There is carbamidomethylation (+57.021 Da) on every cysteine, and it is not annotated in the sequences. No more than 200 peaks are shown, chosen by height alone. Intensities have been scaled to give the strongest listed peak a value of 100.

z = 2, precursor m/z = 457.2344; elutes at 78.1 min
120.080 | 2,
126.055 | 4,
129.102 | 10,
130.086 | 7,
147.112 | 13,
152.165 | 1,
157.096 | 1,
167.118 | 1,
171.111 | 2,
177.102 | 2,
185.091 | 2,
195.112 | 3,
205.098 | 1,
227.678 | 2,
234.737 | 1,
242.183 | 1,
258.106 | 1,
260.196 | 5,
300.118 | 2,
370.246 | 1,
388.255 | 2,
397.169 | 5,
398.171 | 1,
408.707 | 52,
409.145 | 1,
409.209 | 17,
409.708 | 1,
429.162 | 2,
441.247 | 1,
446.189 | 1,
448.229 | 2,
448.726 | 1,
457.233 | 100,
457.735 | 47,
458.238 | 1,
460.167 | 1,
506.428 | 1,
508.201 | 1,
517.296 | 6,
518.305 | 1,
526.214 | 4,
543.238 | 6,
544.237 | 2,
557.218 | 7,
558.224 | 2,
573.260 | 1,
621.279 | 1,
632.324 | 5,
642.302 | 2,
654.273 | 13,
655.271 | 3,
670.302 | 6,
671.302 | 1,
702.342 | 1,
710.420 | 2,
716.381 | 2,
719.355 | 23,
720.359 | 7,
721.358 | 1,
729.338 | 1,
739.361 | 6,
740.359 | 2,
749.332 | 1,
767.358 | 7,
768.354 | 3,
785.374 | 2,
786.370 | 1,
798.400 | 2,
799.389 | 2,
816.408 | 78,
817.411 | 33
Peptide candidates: {"PPSDEQLK": "99%"}
Modified residues: none
Formula: C39H64N10O15
Monoisotopic mass: 912.4553 Da
Explained intensity: 93%
Measured neutral mass: 912.454 Da
Peptide ends: one end was not made by the enzyme
Stretches of unproven order: none
Interpreted peaks:
ion	m/z
y1-18	129.10
y1-17	130.09
y1	147.11
PS-28 internal	157.10
a2	167.12
b2-18	177.10
PS internal	185.09
b2	195.11
y2-18	242.18
EQ internal	258.11
y2	260.20
PSD internal	300.12
y3-18	370.25
y3	388.26
b4	397.17
b4 13C	398.17
y7(2+)	408.71
y7(2+) 13C	409.21
y7(2+) 13C2	409.71
PSDE internal	429.16
prec-18(2+)	448.23
prec(2+)	457.23
prec(2+) 13C	457.74
prec(2+) 13C2	458.24
SDEQ internal	460.17
b5-18	508.20
y4	517.30
b5	526.21
PSDEQ internal	557.22
PSDEQ internal 13C	558.22
y5	632.32
b6	654.27
b6 13C	655.27
PSDEQL internal	670.30
PSDEQL internal 13C	671.30
y6	719.36
y6 13C	720.36
y6 13C2	721.36
a7	739.36
a7 13C	740.36
b7	767.36
b7 13C	768.35
y7-18	798.40
y7-17	799.39
y7	816.41
y7 13C	817.41

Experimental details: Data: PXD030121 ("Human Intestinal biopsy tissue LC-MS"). The sample was prepared from Homo sapiens. Sample details: material: colon biopsy tissue; clinical group: severe ulcerative colitis; treatment: none (no infliximab history). Cleavage enzyme: trypsin. MS2 spectra: HCD, acquired on Orbitrap Exploris 480.